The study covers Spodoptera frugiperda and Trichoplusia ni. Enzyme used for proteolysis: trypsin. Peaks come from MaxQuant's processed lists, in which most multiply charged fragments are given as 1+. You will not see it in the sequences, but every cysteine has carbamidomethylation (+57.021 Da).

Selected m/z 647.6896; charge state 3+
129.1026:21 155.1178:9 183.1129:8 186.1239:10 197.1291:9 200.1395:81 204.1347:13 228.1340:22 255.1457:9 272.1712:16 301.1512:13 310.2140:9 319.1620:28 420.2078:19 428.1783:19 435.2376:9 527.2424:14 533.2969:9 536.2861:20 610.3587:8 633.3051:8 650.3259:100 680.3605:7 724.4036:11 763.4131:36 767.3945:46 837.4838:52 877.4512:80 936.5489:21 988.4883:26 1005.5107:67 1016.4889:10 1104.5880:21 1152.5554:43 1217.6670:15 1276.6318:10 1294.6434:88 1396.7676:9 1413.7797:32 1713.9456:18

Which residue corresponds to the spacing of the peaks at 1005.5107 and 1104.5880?
The residue mass of valine (V) is 99.0684, which matches the gap of 99.0773.

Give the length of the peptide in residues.
Length: 17 residues.

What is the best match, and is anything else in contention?
NIN(deam)GKPVLVQNINTYPR, probability 95%

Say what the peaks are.
- 650.3259: y5
- 200.1395: a2
- 877.4512: y7
- 1005.5107: y8
- 837.4838: b8
- 763.4131: y6
- 1413.7797: y12
- 988.4883: y8-NH3
- 228.1340: b2
- 936.5489: b9
- 1104.5880: y9
- 536.2861: y4
- 1713.9456: y15
- 272.1712: y2
- 1217.6670: y10
- 301.1512: internal-N(deam)GK
- 724.4036: b7
- 186.1239: internal-GK
- 1396.7676: y12-NH3
- 435.2376: y3
- 197.1291: internal-PV
- 310.2140: internal-PVL
- 255.1457: y2-NH3
- 633.3051: y5-NH3

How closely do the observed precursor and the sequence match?
Referenced to the computed m/z of 647.6899, the error is -0.5 ppm.